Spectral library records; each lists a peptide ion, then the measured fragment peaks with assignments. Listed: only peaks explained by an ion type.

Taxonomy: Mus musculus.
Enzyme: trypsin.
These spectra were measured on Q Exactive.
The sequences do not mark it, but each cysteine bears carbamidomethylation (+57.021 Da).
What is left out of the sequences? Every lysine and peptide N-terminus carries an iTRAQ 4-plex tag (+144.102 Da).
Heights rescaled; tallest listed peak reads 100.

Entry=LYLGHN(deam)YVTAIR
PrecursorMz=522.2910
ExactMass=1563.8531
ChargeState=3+
Mass,RelativeIntensity,assignment
110.071,100,imm(H)
722.420,83,y6
591.363,67,b4
136.076,56,imm(Y)
837.447,50,y7
175.119,46,y1
559.357,43,y5
460.288,43,y4
422.228,40,b6^2
421.257,28,b2
258.194,26,b1
534.342,24,b3
145.108,20,cleaved tag
364.714,16,b5^2
506.347,13,a3
253.093,12,internal-HN(deam)
271.177,12,y2-NH3
$$$$
Estimated probability: 99%

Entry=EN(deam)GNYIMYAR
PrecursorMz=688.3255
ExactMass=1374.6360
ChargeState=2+
Mass,RelativeIntensity,assignment
175.119,100,y1
987.472,86,y8
145.109,64,cleaved tag
136.076,52,imm(Y)
389.179,52,b2
1102.498,47,y9
723.305,43,b5
274.152,42,b1
246.157,40,y2
560.244,29,b4
836.392,26,b6
158.092,23,y1-NH3
695.309,17,a5
967.429,16,b7
229.129,15,y2-NH3
335.135,14,internal-GNY
540.260,13,y4
$$$$
Estimated probability: 99%

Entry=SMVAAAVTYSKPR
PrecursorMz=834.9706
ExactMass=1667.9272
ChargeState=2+
Mass,RelativeIntensity,assignment
363.182,100,b2
462.250,86,b3
1207.692,84,y10
232.141,71,b1
533.287,67,b4
1136.654,56,y9
145.109,50,cleaved tag
434.255,46,a3
604.325,43,b5
1065.618,42,y8
895.513,37,y6
994.581,33,y7
1306.759,25,y11
335.187,24,a2
272.172,24,y2
175.119,21,y1
204.145,21,a1
794.465,19,y5
675.364,18,b6
1437.794,14,y12
631.402,13,y4
360.236,12,internal-SK
624.348,10,internal-TYSK
1190.664,9,y10-NH3
$$$$
Estimated probability: 99%